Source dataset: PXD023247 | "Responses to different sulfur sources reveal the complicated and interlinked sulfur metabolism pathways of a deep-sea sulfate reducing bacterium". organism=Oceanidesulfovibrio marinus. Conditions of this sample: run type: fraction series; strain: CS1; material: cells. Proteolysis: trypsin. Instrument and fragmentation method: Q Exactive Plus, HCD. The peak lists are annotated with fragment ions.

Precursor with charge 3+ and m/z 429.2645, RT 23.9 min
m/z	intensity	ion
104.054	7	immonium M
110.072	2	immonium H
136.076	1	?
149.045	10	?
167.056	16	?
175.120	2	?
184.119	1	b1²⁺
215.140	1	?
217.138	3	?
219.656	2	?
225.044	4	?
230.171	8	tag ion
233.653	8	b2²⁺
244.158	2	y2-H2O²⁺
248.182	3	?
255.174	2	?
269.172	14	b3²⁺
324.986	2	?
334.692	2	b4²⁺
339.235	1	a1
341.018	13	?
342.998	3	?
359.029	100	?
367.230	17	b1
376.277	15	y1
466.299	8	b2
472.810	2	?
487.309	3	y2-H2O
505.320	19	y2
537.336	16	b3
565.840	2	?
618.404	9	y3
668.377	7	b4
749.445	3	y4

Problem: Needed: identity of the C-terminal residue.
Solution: Lysine, written K.

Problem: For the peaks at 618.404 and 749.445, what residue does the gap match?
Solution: The interval measures 131.041 and matches methionine (M), residue mass 131.040.

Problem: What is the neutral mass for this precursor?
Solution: That works out to 1284.772 Da: (m/z − 1.00728) × 3.

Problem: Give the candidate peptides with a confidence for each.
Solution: [TMT6plex]-HVAMLEK[TMT6plex], 90%

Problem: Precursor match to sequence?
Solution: Taking 429.2616 as the calculated m/z, the error equals +6.8 ppm.

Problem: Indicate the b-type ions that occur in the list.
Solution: b1, b2, b3 and b4.

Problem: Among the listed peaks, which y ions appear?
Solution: y1, y2, y3 and y4.